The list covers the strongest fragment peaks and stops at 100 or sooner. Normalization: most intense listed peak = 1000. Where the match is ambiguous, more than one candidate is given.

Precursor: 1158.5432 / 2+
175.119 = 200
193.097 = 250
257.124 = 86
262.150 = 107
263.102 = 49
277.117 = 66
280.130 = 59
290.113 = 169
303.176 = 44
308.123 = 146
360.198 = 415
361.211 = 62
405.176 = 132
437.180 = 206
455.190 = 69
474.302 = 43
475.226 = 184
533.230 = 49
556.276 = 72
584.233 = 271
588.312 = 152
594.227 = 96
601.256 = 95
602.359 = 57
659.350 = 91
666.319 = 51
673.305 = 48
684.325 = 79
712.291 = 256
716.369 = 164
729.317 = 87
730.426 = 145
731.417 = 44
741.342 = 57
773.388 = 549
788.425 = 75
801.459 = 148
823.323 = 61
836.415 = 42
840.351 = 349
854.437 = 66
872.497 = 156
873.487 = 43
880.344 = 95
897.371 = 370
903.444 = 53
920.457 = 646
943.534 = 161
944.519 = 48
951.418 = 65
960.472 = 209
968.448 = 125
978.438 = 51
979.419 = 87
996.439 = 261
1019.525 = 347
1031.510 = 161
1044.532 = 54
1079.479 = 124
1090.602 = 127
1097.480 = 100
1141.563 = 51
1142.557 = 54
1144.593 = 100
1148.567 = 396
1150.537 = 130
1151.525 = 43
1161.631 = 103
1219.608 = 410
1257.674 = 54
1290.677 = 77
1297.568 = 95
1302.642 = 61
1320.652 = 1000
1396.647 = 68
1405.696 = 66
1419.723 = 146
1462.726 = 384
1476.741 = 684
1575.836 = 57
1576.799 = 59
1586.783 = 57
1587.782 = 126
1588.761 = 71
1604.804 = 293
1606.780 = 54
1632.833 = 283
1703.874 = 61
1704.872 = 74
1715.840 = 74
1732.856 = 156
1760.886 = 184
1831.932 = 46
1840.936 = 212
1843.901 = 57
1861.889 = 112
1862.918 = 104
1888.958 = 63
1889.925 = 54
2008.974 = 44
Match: (cam)-YSFEQQGVTAEVFGGALDGQR
Posterior probability: 30%
Neutral mass: 2315.072 Da
Matched peaks:
- y13, 1320.652
- y15, 1476.741
- y9, 920.457
- y8, 773.388
- y3, 360.198
- y12, 1219.608
- y11, 1148.567
- b7, 897.371
- b6, 840.351
- y10, 1019.525
- y16, 1604.804
- b4, 584.233
- b8, 996.439
- b5, 712.291
- a1, 193.097
- b3-H2O, 437.180
- y1, 175.119
- y4, 475.226
- b2-H2O, 290.113
- y7, 716.369
- y17, 1732.856
- y5, 588.312
- y14, 1419.723
- b2, 308.123
- FEQ internal, 405.176
- y16-NH3, 1587.782
- a8, 968.448
- b9-H2O, 1079.479
- y18, 1861.889
- b9, 1097.480
- b11, 1297.568
- b7-NH3, 880.344
- y6, 659.350
- b8-NH3, 979.419
- QQ internal, 257.124
- y17-NH3, 1715.840
- b3, 455.190
- b12, 1396.647
- FE internal, 277.117
- b6-NH3, 823.323
- y13-H2O, 1302.642
- a2, 280.130
- y18-H2O, 1843.901
- y16-H2O, 1586.783
- b8-H2O, 978.438
- y2, 303.176
- y19, 2008.974

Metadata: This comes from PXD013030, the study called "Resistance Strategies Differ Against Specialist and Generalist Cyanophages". Recorded for this sample: organism: Synechococcus; treatment: uninfected. Enzyme used for proteolysis: trypsin. Mass spectrometer Q Exactive, fragmentation HCD.